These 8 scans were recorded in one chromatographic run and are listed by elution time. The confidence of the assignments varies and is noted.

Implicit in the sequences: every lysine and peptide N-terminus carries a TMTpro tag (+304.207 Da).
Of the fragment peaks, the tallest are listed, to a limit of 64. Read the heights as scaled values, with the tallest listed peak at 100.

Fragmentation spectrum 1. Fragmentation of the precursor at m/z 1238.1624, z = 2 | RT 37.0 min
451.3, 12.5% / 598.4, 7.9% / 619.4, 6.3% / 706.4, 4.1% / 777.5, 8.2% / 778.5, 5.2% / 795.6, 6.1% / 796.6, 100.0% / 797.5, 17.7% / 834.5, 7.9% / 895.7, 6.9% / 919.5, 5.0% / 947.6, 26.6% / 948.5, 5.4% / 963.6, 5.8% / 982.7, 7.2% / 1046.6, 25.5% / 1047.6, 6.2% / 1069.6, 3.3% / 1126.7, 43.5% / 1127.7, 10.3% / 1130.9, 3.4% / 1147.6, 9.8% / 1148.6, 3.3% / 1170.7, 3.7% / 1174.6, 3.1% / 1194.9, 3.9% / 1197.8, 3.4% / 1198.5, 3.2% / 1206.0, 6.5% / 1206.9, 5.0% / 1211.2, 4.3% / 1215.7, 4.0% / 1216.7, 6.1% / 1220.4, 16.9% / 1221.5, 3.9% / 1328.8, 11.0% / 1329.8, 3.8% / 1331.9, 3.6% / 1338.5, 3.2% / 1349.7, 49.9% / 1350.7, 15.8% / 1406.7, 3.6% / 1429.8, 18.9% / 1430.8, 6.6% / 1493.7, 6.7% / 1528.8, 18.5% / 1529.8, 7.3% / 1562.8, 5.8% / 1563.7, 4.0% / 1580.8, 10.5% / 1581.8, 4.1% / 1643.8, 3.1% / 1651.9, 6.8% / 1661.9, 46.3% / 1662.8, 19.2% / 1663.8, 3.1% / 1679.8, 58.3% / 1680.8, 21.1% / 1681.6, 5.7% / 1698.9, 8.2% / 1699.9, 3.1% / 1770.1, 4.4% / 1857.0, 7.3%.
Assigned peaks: 451.3 y1, 598.4 y2, 796.6 y4, 895.7 y5, 982.7 y6, 1069.6 y7, 1126.7 y8, 1328.8 y10, 1429.8 y11, 1528.8 y12, 1698.9 y14, 1770.1 y15, 1857.0 y16, 619.4 b3, 706.4 b4, 777.5 b5, 834.5 b6, 947.6 b7, 1046.6 b8, 1147.6 b9, 1349.7 b11, 1406.7 b12, 1493.7 b13, 1580.8 b14, 1679.8 b15, 1216.7 b10-H2O, 1562.8 b14-H2O, 1661.9 b15-H2O, 919.5 a7, 1651.9 a15, 797.5 y4 M+1, 948.5 b7 M+1, 1047.6 b8 M+1, 1127.7 y8 M+1, 1148.6 b9 M+1, 1329.8 y10 M+1, 1350.7 b11 M+1, 1430.8 y11 M+1, 1529.8 y12 M+1, 1581.8 b14 M+1, 1680.8 b15 M+1, 1699.9 y14 M+1
Peptide call: GQESAGIVTSDGSSVPTFK
Estimated confidence: secure
Formula: C95[13C]14H177N23[15N]4O37 | Calculated monoisotopic mass: 2474.3150 Da | Explained intensity: 84% | Bond coverage: 14 of 18

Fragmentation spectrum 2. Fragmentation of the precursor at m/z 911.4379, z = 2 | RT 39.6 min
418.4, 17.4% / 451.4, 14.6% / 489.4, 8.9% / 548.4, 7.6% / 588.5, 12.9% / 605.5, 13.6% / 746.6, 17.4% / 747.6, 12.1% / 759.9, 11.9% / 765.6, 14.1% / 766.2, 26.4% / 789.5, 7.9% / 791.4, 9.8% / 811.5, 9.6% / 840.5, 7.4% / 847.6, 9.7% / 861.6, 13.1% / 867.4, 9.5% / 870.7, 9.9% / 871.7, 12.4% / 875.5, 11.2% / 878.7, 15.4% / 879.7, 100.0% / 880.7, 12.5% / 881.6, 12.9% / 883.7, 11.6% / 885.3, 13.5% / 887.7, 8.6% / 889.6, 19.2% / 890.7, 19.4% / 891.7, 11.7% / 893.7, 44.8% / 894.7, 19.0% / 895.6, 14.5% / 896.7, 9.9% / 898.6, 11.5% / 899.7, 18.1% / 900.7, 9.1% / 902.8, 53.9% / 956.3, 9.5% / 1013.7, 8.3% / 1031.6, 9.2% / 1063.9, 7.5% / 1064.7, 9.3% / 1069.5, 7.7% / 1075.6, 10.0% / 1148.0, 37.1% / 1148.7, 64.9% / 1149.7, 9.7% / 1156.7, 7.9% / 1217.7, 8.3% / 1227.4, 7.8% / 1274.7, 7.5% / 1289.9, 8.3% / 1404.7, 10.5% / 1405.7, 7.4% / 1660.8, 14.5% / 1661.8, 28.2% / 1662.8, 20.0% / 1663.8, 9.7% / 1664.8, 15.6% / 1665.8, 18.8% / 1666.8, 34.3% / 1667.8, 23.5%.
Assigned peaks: 1031.6 y9, 1274.7 y11, 548.4 b2, 791.4 b4, 1069.5 b6, 1156.7 b7, 902.8 precursor-H2O(2+)
Peptide call: NENEMFSTVFSGR
Estimated confidence: probable
Formula: C72[13C]7H121N19[15N]2O26S | Calculated monoisotopic mass: 1820.8688 Da | Explained intensity: 10% | Bond coverage: 4 of 12

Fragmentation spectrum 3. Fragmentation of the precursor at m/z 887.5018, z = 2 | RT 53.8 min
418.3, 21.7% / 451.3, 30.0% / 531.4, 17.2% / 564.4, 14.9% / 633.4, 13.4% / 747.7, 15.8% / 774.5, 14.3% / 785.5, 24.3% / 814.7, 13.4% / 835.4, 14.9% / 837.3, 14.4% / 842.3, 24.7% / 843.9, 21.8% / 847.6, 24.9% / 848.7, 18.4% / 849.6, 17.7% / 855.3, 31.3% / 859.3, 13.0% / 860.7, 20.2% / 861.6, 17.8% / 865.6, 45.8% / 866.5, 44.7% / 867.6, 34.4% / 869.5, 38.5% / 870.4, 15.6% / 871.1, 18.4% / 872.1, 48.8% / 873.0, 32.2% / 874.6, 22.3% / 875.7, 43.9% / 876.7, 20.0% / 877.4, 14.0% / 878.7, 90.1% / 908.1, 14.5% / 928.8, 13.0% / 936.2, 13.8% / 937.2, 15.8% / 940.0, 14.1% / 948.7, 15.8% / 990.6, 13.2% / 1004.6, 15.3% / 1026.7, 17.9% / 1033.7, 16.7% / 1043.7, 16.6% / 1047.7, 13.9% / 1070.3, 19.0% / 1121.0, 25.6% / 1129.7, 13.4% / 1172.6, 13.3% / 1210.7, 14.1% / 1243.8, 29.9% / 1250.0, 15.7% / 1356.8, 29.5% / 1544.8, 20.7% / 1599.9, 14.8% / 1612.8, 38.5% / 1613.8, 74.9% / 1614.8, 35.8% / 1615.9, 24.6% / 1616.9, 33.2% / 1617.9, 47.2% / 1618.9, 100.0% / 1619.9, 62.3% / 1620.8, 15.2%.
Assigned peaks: 785.5 y6, 1043.7 y8, 1172.6 y9, 1243.8 y10, 1356.8 y11, 418.3 b1, 531.4 b2, 860.7 b5, 1599.9 b11, 1026.7 y8-NH3, 878.7 precursor-H2O(2+)
Peptide call: LLAEEEQQLLQR
Estimated confidence: favoured

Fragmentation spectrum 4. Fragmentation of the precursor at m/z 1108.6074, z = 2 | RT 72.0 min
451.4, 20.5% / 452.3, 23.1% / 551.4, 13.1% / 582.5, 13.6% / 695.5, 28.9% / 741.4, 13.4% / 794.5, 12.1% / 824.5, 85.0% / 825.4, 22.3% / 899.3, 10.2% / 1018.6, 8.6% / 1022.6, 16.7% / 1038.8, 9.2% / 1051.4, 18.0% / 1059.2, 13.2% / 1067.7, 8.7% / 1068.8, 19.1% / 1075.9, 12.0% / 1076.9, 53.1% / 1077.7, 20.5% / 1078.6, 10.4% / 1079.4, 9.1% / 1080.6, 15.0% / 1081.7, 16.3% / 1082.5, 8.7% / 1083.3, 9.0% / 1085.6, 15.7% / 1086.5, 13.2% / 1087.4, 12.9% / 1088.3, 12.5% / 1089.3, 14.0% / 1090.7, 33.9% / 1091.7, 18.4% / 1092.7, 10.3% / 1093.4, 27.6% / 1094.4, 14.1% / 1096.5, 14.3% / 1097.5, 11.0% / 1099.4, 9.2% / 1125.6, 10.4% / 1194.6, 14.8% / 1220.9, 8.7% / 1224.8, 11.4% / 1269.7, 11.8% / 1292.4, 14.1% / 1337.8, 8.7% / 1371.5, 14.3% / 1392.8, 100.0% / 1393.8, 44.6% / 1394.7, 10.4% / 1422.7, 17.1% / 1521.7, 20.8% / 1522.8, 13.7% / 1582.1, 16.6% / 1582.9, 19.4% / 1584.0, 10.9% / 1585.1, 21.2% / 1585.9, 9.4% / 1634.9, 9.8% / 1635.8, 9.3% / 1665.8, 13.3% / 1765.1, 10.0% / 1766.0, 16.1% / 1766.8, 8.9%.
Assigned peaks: 451.4 y1, 582.5 y2, 695.5 y3, 794.5 y4, 1022.6 y6, 1224.8 y8, 1392.8 y10, 1665.8 y13, 1765.1 y14, 452.3 b1, 551.4 b2, 824.5 b5, 1194.6 b9, 1422.7 b11, 1521.7 b12, 1634.9 b13, 1766.0 b14, 825.4 b5 M+1, 1393.8 y10 M+1, 1522.8 b12 M+1, 1635.8 b13 M+1, 1766.8 b14 M+1
Peptide call: FVGTDPASDEVVLMK
Estimated confidence: secure
Formula: C87[13C]14H164N18[15N]4O30S | Calculated monoisotopic mass: 2215.2056 Da | Explained intensity: 46% | Bond coverage: 9 of 14

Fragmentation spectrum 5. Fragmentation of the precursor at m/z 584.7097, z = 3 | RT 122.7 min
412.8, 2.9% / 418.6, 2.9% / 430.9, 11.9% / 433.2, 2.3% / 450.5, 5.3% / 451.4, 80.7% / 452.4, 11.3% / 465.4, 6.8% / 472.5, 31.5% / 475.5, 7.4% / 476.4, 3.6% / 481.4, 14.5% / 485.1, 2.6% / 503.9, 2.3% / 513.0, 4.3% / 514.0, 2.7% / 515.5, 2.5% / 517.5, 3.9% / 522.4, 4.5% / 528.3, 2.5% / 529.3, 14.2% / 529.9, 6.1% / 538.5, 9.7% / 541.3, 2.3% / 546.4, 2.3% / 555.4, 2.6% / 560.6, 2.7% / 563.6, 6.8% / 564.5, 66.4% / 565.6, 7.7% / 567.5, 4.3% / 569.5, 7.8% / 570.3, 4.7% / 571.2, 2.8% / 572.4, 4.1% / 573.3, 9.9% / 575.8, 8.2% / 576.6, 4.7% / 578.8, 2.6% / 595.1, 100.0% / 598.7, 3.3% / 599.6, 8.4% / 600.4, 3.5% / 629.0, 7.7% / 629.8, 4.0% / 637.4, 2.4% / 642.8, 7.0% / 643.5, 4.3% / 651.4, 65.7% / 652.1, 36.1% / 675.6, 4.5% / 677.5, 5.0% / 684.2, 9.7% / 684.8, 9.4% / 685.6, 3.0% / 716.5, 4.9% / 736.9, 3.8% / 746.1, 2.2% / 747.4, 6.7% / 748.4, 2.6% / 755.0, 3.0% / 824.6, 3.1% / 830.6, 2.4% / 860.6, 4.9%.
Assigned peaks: 451.4 y1, 564.5 y2, 677.5 y3, 517.5 b2, 860.6 b5, 430.9 b5(2+), 481.4 b6(2+), 538.5 b7(2+), 595.1 b8(2+), 651.4 b9(2+), 472.5 b6-H2O(2+), 529.3 b7-H2O(2+), 452.4 y1 M+1, 565.6 y2 M+1
Peptide call: LVTELTNLIK
Estimated confidence: secure
Formula: C68[13C]14H144N14[15N]4O22 | Calculated monoisotopic mass: 1751.1054 Da | Explained intensity: 62% | Bond coverage: 6 of 9

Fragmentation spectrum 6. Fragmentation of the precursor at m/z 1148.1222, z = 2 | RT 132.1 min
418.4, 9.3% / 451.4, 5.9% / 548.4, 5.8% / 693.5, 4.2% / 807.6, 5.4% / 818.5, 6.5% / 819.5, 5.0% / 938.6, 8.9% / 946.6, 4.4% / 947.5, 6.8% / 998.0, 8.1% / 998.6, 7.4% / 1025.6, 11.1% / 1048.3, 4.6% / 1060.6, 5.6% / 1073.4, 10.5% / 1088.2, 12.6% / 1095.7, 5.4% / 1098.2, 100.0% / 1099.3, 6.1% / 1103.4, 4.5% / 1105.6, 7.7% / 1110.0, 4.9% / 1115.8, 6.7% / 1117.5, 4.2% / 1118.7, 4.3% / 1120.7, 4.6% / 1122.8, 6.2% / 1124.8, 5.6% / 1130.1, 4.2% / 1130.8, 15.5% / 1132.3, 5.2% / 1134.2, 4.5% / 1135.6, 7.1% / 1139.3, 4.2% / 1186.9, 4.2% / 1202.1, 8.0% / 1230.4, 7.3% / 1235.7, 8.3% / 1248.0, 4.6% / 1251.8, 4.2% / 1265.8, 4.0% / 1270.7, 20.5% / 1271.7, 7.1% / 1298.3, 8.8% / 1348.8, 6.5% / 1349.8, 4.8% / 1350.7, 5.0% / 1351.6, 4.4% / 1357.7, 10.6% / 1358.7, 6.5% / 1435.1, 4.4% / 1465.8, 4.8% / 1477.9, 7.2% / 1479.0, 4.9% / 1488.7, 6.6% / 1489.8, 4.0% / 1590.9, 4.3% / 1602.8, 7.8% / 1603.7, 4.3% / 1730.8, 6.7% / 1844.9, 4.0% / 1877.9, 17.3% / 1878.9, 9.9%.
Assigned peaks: 818.5 y7, 947.5 y8, 1060.6 y9, 1270.7 y11, 1357.7 y12, 1488.7 y13, 1602.8 y14, 1730.8 y15, 1877.9 y16, 418.4 b1, 693.5 b3, 807.6 b4, 938.6 b5, 1025.6 b6, 1235.7 b8, 1348.8 b9, 1477.9 b10, 1590.9 b11, 548.4 b2-NH3, 1105.6 b7-NH3, 1139.3 precursor-H2O(2+), 1271.7 y11 M+1, 1349.8 b9 M+1, 1358.7 y12 M+1, 1479.0 b10 M+1, 1489.8 y13 M+1, 1603.7 y14 M+1, 1878.9 y16 M+1
Peptide call: IFQNMSPLLELSSENLR
Estimated confidence: secure
Formula: C95[13C]7H168N24[15N]2O31S | Calculated monoisotopic mass: 2294.2265 Da | Explained intensity: 41% | Bond coverage: 10 of 16

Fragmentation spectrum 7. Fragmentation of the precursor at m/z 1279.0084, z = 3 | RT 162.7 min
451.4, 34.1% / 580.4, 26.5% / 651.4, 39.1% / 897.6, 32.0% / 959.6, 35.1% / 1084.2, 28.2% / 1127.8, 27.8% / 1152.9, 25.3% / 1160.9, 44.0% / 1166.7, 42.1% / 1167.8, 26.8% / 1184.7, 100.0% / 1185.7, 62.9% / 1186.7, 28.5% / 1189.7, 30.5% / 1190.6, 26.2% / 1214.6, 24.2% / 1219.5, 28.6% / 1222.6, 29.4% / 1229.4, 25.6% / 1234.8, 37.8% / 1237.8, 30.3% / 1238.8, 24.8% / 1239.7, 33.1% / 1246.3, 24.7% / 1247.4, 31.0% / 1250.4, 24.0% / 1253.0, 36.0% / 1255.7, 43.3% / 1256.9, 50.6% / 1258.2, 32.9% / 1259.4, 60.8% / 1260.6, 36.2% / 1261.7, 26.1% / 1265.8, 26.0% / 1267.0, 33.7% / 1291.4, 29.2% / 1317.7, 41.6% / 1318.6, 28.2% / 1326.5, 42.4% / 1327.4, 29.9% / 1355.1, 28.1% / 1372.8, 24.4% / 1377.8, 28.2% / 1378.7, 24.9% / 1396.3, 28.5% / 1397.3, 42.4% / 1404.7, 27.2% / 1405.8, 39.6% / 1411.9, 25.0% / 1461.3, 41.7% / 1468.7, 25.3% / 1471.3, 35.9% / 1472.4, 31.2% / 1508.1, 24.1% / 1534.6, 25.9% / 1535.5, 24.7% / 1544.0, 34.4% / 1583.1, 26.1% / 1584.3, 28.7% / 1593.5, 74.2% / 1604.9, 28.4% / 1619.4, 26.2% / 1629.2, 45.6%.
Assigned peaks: 451.4 y1, 580.4 y2, 651.4 y3, 897.6 y5, 1127.8 y7, 1184.7 y8, 1255.7 y9, 959.6 b6, 1189.7 b8, 1317.7 b9, 1404.7 b10, 1604.9 b12, 1326.5 b22(2+), 1355.1 b23(2+), 1160.9 b19-H2O(2+), 1396.3 b24-H2O(2+), 1534.6 b26-H2O(2+), 1619.4 b28-H2O(2+), 1185.7 y8 M+1, 1190.6 b8 M+1, 1318.6 b9 M+1
Peptide call: LNLQSVTEQSSLDDFLATAELAGTEFVAEK
Estimated confidence: probable
Formula: C157[13C]14H274N36[15N]4O58 | Calculated monoisotopic mass: 3834.0072 Da | Explained intensity: 36% | Bond coverage: 12 of 29

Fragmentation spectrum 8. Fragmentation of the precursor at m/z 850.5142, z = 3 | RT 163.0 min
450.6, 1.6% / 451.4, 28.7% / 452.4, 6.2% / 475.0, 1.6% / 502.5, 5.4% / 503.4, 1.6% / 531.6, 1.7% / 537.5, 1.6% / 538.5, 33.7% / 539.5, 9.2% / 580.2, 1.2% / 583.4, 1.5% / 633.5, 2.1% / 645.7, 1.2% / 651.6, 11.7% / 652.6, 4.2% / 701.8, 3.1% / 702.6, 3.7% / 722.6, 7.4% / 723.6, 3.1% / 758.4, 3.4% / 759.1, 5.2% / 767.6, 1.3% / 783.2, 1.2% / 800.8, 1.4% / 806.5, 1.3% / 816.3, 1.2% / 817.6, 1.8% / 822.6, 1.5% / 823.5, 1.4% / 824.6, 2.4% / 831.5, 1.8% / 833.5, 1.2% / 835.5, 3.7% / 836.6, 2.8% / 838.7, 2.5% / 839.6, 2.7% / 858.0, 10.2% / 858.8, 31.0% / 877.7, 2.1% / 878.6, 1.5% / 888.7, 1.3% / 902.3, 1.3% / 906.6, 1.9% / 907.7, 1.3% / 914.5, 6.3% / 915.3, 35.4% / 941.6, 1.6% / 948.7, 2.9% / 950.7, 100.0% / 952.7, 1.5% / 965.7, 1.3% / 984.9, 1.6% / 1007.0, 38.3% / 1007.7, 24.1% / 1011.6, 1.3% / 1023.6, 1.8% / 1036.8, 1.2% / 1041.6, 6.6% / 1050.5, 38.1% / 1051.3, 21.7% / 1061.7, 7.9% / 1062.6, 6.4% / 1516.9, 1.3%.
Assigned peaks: 451.4 y1, 538.5 y2, 651.6 y3, 722.6 y4, 877.7 b6, 948.7 b7, 1061.7 b8, 858.0 b14(2+), 1007.0 b17(2+), 1050.5 b18(2+), 633.5 y3-H2O, 452.4 y1 M+1, 539.5 y2 M+1, 652.6 y3 M+1, 723.6 y4 M+1, 878.6 b6 M+1, 1062.6 b8 M+1
Peptide call: SSSPTIALPMLLQALALSK
Estimated confidence: secure
Formula: C103[13C]14H203N23[15N]4O32S | Calculated monoisotopic mass: 2548.5159 Da | Explained intensity: 41% | Bond coverage: 8 of 18

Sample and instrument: Sample origin: Homo sapiens. Conditions of this sample: strain: HEK293T; material: cultured cells; extract: AHA-labelled newly synthesized proteins, streptavidin enrichment. Proteolytic enzyme: trypsin. Spectra from Orbitrap Fusion Lumos, fragmentation method CID. Fragment m/z values are accurate only to about 0.5.